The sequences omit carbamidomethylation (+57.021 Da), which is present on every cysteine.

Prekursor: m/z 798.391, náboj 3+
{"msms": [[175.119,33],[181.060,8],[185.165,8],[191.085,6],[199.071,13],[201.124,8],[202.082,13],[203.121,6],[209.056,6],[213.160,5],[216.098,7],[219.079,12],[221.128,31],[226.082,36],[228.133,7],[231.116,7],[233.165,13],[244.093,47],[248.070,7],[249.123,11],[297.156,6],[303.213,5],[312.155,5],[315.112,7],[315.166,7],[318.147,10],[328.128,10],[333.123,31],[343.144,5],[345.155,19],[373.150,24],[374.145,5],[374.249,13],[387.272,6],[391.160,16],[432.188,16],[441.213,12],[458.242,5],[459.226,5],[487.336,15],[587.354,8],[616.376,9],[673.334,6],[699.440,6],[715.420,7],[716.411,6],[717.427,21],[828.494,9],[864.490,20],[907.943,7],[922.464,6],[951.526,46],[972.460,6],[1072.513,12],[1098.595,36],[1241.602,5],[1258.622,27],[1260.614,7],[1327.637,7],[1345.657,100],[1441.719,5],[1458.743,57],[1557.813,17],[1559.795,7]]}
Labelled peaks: 175.119 (y(1)); 303.213 (y(2)); 374.249 (y(3)); 487.336 (y(4)); 616.376 (y(5)); 717.427 (y(6)); 864.490 (y(7)); 951.526 (y(8)); 1098.595 (y(9)); 1258.622 (y(10)); 1345.657 (y(11)); 673.334 (y(11)(2+)); 1458.743 (y(12)); 1557.813 (y(13)); 244.093 (b(2)); 391.160 (b(3)); 1241.602 (y(10)-NH3); 1327.637 (y(11)-H2O); 1441.719 (y(12)-NH3); 226.082 (b(2)-H2O); 373.150 (b(3)-H2O); 216.098 (a(2)); 185.165 (int(VI-CO)); 191.085 (int(SM-CO)); 201.124 (int(IS)); 202.082 (int(NS)); 203.121 (int(MV-CO)); 213.160 (int(VI)); 219.079 (int(SM)); 221.128 (int(FT-CO)); 228.133 (int(IN)); 231.116 (int(MV)); 248.070 (int(SC)); 249.123 (int(FT)); 297.156 (int(INS-H2O)); 315.112 (int(NSM-H2O)); 315.166 (int(INS)); 318.147 (int(SMV)); 333.123 (int(NSM)); 432.188 (int(NSMV))
Suggested sequence: ENFINSMVISCFSFTEIAKR (prob. 99%)
Chemical formula: C106H165N27O32S2; Matched intensity: 79%; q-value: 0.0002; Source protein: Enoyl-[acyl-carrier-protein] reductase [NADH] (HYPDE_41618, N0BHT4); Location: 119-138

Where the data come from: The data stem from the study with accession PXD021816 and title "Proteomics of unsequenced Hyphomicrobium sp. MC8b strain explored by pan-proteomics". Taxon: Hyphomicrobium sp. MC8b. Sample details: strain: MC8b; material: cells; medium: mineral minimal medium; time: exponential phase; genome: PRJEB40967. The protein sample was treated with trypsin for digestion. The instrument in this experiment was Q Exactive HF.